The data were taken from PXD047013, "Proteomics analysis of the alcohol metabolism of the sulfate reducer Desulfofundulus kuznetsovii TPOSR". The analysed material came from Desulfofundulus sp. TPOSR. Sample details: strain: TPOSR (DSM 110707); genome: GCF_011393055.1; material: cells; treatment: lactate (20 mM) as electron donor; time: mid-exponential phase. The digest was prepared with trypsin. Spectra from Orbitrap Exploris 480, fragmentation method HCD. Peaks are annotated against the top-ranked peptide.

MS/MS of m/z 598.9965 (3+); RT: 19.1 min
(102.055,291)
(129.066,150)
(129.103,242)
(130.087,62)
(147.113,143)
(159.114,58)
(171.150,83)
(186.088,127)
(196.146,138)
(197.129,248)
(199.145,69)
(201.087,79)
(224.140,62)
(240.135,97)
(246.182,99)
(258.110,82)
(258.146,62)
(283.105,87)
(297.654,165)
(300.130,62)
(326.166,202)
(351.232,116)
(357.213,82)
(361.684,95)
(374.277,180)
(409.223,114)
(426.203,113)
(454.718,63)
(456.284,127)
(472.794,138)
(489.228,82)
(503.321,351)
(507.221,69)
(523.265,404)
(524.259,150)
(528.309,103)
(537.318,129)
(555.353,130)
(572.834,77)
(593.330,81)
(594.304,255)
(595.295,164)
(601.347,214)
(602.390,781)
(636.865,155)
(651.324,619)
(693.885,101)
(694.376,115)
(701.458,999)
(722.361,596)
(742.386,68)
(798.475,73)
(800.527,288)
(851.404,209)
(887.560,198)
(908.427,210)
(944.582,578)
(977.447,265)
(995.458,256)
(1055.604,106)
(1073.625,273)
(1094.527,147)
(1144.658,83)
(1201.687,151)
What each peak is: no assignments
Proposed sequence: no confident match
Neutral mass: 1793.968 Da